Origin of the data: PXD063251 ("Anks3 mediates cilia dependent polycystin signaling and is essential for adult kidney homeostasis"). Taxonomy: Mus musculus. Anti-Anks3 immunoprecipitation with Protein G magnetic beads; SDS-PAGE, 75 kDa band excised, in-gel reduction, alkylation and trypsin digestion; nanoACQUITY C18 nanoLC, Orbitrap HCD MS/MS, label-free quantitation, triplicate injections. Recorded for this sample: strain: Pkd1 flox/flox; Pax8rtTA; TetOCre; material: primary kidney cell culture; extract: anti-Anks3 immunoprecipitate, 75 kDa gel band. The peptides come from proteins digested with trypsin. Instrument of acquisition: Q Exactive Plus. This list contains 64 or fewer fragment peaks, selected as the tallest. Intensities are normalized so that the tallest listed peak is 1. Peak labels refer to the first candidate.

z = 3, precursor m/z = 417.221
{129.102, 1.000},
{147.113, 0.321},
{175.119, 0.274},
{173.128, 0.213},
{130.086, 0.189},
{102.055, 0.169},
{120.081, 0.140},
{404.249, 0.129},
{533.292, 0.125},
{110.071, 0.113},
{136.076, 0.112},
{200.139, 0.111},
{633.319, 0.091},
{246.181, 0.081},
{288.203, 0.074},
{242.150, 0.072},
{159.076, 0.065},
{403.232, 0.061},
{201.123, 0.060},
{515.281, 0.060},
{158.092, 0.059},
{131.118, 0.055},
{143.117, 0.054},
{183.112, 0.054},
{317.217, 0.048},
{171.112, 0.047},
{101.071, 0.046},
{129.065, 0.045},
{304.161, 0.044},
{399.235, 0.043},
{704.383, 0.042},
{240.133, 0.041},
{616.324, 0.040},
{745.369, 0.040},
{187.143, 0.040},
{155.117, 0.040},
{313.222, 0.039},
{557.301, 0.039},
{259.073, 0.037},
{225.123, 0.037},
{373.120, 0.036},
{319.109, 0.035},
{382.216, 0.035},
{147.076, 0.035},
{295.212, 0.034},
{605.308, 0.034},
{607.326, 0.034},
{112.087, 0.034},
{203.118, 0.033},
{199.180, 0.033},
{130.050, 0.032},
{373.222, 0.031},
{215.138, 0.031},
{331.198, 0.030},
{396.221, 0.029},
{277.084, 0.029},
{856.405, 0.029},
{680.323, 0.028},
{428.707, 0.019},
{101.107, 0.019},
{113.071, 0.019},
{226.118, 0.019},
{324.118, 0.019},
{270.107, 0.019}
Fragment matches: 147.11 y(1) +K, 246.18 y(2) +V, 317.22 y(3) +A, 404.25 y(4) +S, 533.29 y(5) +E, 680.32 y(6) +M[Oxidation], 200.14 b(2) +AK, 313.22 b(3) +L, 129.10 y(1)-H2O, 130.09 y(1)-NH3, 515.28 y(5)-H2O, 745.37 y(7)-CH4SO, 183.11 b(2)-NH3, 295.21 b(3)-H2O, 101.07 Q immonium, 101.11 K immonium, 102.06 E immonium
Sequence: AKLQEM[Oxidation]ESAVK
How sure: very strong, 99%
Modifications: oxidation on M6
Formula: C52H92N14O19S
Cleavages seen: 8 of 10
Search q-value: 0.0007
Source protein: Myosin-9 (Myh9, Q8VDD5)
Organism: Mus musculus
Observed mass: 1248.641 Da
Order not shown by the fragments: A1-K2, Q4-E5